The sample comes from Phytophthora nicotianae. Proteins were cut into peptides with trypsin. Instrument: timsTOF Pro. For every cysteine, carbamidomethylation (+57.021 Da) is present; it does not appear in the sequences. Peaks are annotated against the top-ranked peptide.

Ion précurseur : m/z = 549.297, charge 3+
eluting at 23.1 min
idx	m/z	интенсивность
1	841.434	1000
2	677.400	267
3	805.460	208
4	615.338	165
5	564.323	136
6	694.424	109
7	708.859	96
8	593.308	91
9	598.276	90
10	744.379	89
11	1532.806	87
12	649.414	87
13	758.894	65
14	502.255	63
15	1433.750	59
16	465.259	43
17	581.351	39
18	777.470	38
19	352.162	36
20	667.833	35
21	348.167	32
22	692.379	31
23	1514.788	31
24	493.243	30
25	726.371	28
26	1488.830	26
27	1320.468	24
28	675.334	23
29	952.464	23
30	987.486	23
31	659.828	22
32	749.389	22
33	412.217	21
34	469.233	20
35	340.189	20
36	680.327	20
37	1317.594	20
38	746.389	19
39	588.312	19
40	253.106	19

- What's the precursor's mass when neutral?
  1644.869 Da, from (m/z − 1.00728) × 3.

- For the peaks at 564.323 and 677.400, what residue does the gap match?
  Subtraction gives 113.077, which matches the residue mass of leucine or isoleucine (L/I) (113.084).

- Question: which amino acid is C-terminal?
  That is lysine (K).

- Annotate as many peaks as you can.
  y(4) = 502.255, y(5) +I = 615.338, y(6) +E = 744.379, y(7) +P = 841.434, y(11) 2+ = 667.833, y(12) +V = 1433.750, y(13) +V = 1532.806, b(5) = 564.323, b(6) +L = 677.400, b(7) +Q = 805.460, y(6)-H2O = 726.371, y(7)-H2O 2+ = 412.217, y(8)-NH3 = 952.464, y(12)-NH3 2+ = 708.859, y(13)-H2O = 1514.788, a(7) = 777.470, int. PEI = 340.189, int. VHD = 352.162, int. PEIE = 469.233, int. PEIEE = 598.276

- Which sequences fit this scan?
  IVVHDLQPEIEEPK
ID confidence: 0.99
Could also be: none

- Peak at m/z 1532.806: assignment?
  m/z 1532.806, ion y(13), the last 13 residues (VVHDLQPEIEEPK), charge 1+.

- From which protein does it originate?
  Guanine nucleotide-binding protein subunit beta-like protein (L914_09883, W2NAI7), residues 284 to 297 (not unique: other genes encoding it, 2).

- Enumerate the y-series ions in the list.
  y4, y5, y6, y7, y11, y12 and y13.